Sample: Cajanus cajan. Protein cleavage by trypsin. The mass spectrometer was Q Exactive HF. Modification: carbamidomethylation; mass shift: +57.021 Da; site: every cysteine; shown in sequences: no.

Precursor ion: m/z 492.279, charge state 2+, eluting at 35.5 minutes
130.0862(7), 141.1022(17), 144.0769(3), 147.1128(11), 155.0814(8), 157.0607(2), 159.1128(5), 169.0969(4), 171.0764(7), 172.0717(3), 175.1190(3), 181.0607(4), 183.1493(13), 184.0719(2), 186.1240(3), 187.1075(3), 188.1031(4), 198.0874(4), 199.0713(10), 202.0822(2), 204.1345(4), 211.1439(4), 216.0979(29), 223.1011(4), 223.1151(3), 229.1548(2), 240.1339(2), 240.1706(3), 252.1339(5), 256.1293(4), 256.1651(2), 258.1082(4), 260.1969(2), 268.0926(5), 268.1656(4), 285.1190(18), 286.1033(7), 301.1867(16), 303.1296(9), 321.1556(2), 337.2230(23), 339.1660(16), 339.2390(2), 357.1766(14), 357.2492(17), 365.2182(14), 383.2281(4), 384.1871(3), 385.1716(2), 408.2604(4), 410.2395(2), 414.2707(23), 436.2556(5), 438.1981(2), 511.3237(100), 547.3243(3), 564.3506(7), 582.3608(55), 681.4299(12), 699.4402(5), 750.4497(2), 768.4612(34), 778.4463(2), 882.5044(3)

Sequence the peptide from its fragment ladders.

Precursor at m/z 492.279 and 2+, hence neutral mass 982.543 Da.

y ladder from the C-terminus, baseline water + proton = 19.018:
y1 147.1128: +128.0950 = K
y2 260.1969: +113.0841 = L/I
y3 357.2492: +97.0523 = P
y4 414.2707: +57.0215 = G
y5 511.3237: +97.0530 = P
y6 582.3608: +71.0371 = A
y7 681.4299: +99.0691 = V
y8 768.4612: +87.0313 = S
y9 882.5044: +114.0432 = N
Gap between the last y ion and the whole peptide (MH+): 101.05 = T

b series | from N-terminus | start H+ (1.007):
b2 216.0979: +215.0906 = a gap that fits N + T, or Q + S (order open)
b3 303.1296: +87.0317 = S

The match is the peptide TNSVAPGPIK. Its calculated mass is 982.545 Da. Note that the steps do not separate L from I.

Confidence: 99%
Marked peaks: 147.1128 (y1+), 260.1969 (y2+), 357.2492 (y3+), 414.2707 (y4+), 511.3237 (y5+), 256.1651 (y5++), 582.3608 (y6+), 681.4299 (y7+), 768.4612 (y8+), 882.5044 (y9+), 216.0979 (b2+), 303.1296 (b3+), 130.0862 (y1-NH3+), 339.2390 (y3-H2O+), 750.4497 (y8-H2O+), 198.0874 (b2-H2O+), 199.0713 (b2-NH3+), 285.1190 (b3-H2O+), 286.1033 (b3-NH3+), 384.1871 (b4-H2O+), 385.1716 (b4-NH3+), 188.1031 (a2+), 141.1022 (int. AP-CO), 155.0814 (int. PG), 159.1128 (int. SV-CO), 169.0969 (int. AP), 183.1493 (int. PI-CO), 184.0719 (int. NS-H2O), 187.1075 (int. SV), 202.0822 (int. NS), 211.1439 (int. PI), 252.1339 (int. PGP), 268.1656 (int. VAP), 365.2182 (int. PGPI)